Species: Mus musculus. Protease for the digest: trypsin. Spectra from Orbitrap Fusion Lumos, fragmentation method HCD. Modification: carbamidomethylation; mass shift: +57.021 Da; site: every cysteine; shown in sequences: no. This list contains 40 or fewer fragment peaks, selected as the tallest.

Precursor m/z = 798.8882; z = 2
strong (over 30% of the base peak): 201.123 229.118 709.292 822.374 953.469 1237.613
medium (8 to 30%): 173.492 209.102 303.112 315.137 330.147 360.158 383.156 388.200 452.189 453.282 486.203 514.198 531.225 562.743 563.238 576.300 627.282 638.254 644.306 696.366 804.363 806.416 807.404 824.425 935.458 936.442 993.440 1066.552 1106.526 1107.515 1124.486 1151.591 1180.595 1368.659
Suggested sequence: DLMGNIEQNEHAII
Match confidence: confident, 99%
Close rivals: n/a
Modifications: none | Molecular formula: C67H109N19O24S | Theoretical neutral mass: 1595.7614 Da | Precursor error: +0.3 ppm | Cleavages seen: 8 of 13 | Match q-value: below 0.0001 | Neutral mass: 1595.762 Da
Marked peaks: y4 at 453.282; y6 at 696.366; y7 at 824.425; y8 at 953.469; y9 at 1066.552; y10 at 1180.595; y11 at 1237.613; y12 at 1368.659; b2 at 229.118; b3 at 360.158; b5 at 531.225; b6 at 644.306; y7-H2O at 806.416; y7-NH3 at 807.404; y8-H2O at 935.458; y8-NH3 at 936.442; b5-NH3 at 514.198; b6-NH3 at 627.282; a2 at 201.123; int HA at 209.102; int MGN at 303.112; int NEHA at 452.189